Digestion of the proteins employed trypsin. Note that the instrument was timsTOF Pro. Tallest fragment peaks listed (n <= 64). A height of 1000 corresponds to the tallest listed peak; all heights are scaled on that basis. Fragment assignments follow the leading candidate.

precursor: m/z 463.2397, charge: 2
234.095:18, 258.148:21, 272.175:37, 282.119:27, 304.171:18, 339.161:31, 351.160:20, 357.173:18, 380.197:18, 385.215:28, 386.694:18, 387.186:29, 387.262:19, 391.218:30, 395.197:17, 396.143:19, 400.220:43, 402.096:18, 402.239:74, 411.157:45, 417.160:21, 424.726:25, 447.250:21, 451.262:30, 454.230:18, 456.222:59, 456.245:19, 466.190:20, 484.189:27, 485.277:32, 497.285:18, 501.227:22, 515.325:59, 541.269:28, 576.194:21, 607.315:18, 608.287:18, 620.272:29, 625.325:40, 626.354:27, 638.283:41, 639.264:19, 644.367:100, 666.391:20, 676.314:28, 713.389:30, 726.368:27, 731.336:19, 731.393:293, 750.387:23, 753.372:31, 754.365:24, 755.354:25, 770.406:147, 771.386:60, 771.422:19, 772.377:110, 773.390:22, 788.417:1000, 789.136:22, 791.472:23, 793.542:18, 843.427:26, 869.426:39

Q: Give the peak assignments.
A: [(402.239, "y3"), (515.325, "y4"), (644.367, "y5"), (731.393, "y6"), (788.417, "y7"), (282.119, "b3"), (411.157, "b4"), (638.283, "b6"), (385.215, "y3-17"), (626.354, "y5-18"), (713.389, "y6-18"), (770.406, "y7-18"), (771.386, "y7-17"), (620.272, "b6-18"), (339.161, "int(ELN-18)"), (357.173, "int(ELN)"), (387.186, "int(GSEL)")]

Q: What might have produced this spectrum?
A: HGSELNLR
Reliability: 99%

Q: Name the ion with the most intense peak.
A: What appears at m/z 788.417 is y7, namely the last 7 residues (GSELNLR), charge 1+.

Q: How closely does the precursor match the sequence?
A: Theoretical m/z = 463.2461, thus error = -13.9 ppm.